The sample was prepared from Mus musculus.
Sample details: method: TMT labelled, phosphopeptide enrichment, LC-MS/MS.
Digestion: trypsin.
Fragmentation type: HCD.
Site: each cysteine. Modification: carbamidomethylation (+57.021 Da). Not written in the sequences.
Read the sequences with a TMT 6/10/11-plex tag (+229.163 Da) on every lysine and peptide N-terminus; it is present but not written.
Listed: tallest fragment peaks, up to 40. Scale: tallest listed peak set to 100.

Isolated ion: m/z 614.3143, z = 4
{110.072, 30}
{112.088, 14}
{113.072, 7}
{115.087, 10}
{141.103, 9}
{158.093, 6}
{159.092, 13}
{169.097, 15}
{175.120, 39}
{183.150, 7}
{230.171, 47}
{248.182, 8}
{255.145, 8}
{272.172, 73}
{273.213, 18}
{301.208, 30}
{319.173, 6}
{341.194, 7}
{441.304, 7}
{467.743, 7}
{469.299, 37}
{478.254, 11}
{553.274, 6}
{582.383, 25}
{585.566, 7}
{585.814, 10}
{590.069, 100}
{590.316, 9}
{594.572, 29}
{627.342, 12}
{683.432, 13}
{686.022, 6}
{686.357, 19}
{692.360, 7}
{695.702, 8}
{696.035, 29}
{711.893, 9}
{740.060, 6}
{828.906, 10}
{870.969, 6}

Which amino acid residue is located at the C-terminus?
The residue is arginine (R).

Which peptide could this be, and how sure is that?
{"APALTPIRDEEWNRHS(+79.97)PR": 0.99}

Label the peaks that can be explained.
272.172 (y2), 230.171 (tag ion), 175.120 (y1), 469.299 (b3), 301.208 (b1), 110.072 (imm(H)), 582.383 (b4), 273.213 (a1), 169.097 (int(PA)), 112.088 (imm(R-NH3)), 159.092 (imm(W)), 683.432 (b5), 478.254 (y4-H3PO4), 711.893 (b11^2+), 141.103 (int(PA-CO)), 255.145 (y2-NH3), 341.194 (y3-H3PO4), 467.743 (y7-H3PO4^2+), 441.304 (a3), 158.093 (y1-NH3)